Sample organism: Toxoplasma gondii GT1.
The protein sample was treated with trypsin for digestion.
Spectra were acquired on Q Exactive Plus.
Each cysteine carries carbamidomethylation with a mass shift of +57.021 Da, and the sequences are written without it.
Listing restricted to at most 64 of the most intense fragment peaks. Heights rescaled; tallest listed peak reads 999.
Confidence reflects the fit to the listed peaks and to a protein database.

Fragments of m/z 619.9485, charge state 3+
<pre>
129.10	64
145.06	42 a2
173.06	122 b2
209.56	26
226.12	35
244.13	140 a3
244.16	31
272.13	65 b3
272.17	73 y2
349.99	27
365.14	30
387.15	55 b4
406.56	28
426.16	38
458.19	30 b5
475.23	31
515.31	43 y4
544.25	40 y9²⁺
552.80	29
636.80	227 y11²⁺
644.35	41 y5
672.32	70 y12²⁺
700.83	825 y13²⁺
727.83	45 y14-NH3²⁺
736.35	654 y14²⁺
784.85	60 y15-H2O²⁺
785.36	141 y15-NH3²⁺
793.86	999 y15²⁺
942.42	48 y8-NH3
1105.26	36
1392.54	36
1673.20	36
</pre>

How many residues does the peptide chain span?
18 amino acid residues.

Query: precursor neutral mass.
1856.824 Da, which is the difference m/z − 1.00728 multiplied by 3.

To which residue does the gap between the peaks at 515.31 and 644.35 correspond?
The spacing of 129.04 matches glutamate (E), whose residue mass is 129.04.

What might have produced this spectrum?
DGVDAGAGQQGEEESRPR (confident, 99%)

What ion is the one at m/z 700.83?
That's y13²⁺ at m/z 700.83, in other words the last 13 residues (GAGQQGEEESRPR), charge 2+.